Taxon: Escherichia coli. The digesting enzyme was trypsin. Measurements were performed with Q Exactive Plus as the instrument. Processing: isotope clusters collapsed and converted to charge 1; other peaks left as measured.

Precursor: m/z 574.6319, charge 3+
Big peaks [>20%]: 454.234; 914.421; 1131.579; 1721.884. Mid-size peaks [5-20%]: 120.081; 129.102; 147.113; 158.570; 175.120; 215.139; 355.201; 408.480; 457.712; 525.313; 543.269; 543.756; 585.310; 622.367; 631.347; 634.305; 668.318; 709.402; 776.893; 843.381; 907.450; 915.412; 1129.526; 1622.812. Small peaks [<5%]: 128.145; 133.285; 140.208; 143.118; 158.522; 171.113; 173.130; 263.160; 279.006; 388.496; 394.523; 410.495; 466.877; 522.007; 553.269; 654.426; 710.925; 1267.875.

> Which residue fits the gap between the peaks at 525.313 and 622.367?
gap=97.054; residue=proline (P); residue mass=97.053

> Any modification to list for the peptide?
Negative.

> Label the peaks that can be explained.
y1-H2O: 129.102
a2: 143.118
y1: 147.113
b2: 171.113
y4^2: 263.160
y6^2: 355.201
b8^2: 457.712
y4: 525.313
y5: 622.367
y6: 709.402
b7: 843.381
b8: 914.421
y14: 1622.812
precursor: 1721.884

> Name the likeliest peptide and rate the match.
  VAEREEEAVSPHLQK: very high